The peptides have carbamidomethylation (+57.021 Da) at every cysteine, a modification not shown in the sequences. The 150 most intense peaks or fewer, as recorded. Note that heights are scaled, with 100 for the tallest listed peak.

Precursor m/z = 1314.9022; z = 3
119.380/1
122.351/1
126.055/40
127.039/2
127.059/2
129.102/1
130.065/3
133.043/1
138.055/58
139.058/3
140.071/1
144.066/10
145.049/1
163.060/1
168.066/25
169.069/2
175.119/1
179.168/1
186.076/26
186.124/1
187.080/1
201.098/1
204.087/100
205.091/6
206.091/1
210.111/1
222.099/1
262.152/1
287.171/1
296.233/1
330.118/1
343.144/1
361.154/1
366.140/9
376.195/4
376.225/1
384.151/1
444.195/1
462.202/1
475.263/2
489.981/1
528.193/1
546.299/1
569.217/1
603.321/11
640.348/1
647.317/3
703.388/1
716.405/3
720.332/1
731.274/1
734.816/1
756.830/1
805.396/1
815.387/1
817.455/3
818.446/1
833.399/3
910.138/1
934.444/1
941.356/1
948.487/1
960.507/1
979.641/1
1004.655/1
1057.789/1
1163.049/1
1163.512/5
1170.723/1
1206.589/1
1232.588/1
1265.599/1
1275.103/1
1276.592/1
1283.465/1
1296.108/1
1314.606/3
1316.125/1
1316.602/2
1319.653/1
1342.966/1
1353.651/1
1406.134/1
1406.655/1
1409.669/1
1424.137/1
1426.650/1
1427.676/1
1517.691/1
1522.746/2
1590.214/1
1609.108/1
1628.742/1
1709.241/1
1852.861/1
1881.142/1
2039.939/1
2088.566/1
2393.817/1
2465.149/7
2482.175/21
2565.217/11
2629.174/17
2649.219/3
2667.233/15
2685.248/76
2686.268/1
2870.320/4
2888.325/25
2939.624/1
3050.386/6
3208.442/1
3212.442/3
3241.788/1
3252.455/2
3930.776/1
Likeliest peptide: CSLTGKWTNDLGSN(HexNAc4Hex4)MTIGAVNSR [0.90]
Modifications: an N-glycan of composition HexNAc4Hex4 on N14
Molecular formula: C158H260N36O76S2
Mass error: -4.6 ppm
Share of listed intensity explained: 73%
From protein: Avidin (AVD, P02701)
Location: 28-50
Organism: Gallus gallus
Order not shown by the fragments: C1-T4, G5-K6, T8-D10, L11-N14, N21-S22
Peak labels: 133.043: imm. C(cam), 138.055: oxonium HexNAc fragment, 139.058: oxonium HexNAc fragment iso1, 144.066: oxonium HexNAc fragment, 168.066: oxonium HexNAc-2H2O, 169.069: oxonium HexNAc-2H2O iso1, 175.119: y1, 186.076: oxonium HexNAc-H2O, 186.124: int GK, 187.080: oxonium HexNAc-H2O iso1, 204.087: oxonium HexNAc, 205.091: oxonium HexNAc iso1, 287.171: int TGK, 366.140: oxonium HexHexNAc, 376.195: y3, 462.202: b4, 475.263: y4, 546.299: y5, 603.321: y6, 647.317: b6, 716.405: y7, 817.455: y8, 833.399: b7, 948.487: y9, 1163.512: b10, 1316.602: b12-NH3, 2482.175: Y0, 2685.248: Y1, 2686.268: Y1 iso1, 2888.325: Y2, 3050.386: Y3, 3212.442: Y4

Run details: The sample derives from Homo sapiens. Experimental condition: strain: HEK293T; material: cell lysate pulldown; extract: neutravidin affinity pulldown. Protease used: trypsin. Mass spectrometer used: Orbitrap Exploris 480. Fragment m/z values are singly charged equivalents where a charge could be assigned, and as recorded otherwise.